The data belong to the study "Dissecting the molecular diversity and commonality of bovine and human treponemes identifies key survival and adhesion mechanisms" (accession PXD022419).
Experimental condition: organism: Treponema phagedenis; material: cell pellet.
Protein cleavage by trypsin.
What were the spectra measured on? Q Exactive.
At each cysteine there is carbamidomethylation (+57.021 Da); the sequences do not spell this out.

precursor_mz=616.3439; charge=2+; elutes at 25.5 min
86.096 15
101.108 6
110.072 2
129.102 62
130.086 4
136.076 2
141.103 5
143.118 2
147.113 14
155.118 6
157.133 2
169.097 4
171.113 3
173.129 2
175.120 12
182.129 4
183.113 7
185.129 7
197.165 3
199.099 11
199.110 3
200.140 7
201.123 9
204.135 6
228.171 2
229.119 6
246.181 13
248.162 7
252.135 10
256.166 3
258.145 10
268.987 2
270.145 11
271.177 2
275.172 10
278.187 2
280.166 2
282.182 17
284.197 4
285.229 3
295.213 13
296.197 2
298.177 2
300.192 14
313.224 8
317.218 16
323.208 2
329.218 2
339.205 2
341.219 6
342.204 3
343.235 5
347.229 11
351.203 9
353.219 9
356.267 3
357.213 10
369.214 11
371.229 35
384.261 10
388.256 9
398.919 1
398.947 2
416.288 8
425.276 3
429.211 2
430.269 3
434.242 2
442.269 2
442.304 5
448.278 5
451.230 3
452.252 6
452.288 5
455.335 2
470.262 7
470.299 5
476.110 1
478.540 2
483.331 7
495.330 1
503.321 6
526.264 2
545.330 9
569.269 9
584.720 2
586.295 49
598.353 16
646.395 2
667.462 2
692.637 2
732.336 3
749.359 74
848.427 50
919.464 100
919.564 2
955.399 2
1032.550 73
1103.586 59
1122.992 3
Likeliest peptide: KAIAVYPQGER (firm, 99%)
Formula: C55H90N16O16 | Calculated monoisotopic mass: 1230.6721 Da | Mass error: +1.0 ppm | Share of listed intensity explained: 53% | Cleavages seen: 7 of 10 | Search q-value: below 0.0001 | Protein match: Thioredoxin family protein (FUT82_13840, A0A0B7GT42) | Protein positions: 275-285
Peaks accounted for: 86.096: immonium L/I; 101.108: a1; 136.076: immonium Y; 143.118: int AV-CO; 157.133: int AI-CO; 171.113: int AV; 175.120: y1; 182.129: b2-H2O; 183.113: b2-NH3; 185.129: int AI; 200.140: b2; 256.166: int AIA; 284.197: int IAV; 285.229: a3; 295.213: b3-H2O; 296.197: b3-NH3; 313.224: b3; 356.267: a4; 384.261: b4; 451.230: y8-H2O^2; 455.335: a5; 483.331: b5; 569.269: y5-NH3; 586.295: y5; 646.395: b6; 732.336: y6-NH3; 749.359: y6; 848.427: y7; 919.464: y8; 1032.550: y9; 1103.586: y10